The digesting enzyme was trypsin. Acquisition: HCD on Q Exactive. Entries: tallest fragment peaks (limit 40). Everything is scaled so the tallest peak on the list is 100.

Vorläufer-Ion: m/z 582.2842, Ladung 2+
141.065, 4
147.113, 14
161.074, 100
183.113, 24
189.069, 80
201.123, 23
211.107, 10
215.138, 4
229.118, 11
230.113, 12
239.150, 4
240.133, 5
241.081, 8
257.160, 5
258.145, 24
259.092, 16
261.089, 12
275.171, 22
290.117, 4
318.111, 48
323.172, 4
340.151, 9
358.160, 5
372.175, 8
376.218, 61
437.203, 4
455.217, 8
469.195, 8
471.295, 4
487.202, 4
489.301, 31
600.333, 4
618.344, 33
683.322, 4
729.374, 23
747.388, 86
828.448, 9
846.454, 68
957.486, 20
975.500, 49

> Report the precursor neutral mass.
Applying (m/z − 1.00728) × 2 yields 1162.554 Da.

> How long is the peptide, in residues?
Residues: 10.

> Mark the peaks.
147.113 -> y1, 275.171 -> y2, 376.218 -> y3, 489.301 -> y4, 618.344 -> y5, 747.388 -> y6, 846.454 -> y7, 975.500 -> y8, 189.069 -> b2, 318.111 -> b3, 257.160 -> y2-H2O, 258.145 -> y2-NH3, 471.295 -> y4-H2O, 600.333 -> y5-H2O, 729.374 -> y6-H2O, 828.448 -> y7-H2O, 957.486 -> y8-H2O, 161.074 -> a2, 290.117 -> a3, 201.123 -> internal EV-CO, 211.107 -> internal EV-H2O, 215.138 -> internal LT, 229.118 -> internal EV, 230.113 -> internal TQ, 241.081 -> internal EE-H2O, 259.092 -> internal EE, 261.089 -> internal ME, 340.151 -> internal EVE-H2O, 358.160 -> internal EVE, 372.175 -> internal EEL, 487.202 -> internal EVEE

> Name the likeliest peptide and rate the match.
GMEVEELTQK [0.99]

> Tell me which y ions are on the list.
y1, y2, y3, y4, y5, y6, y7 and y8.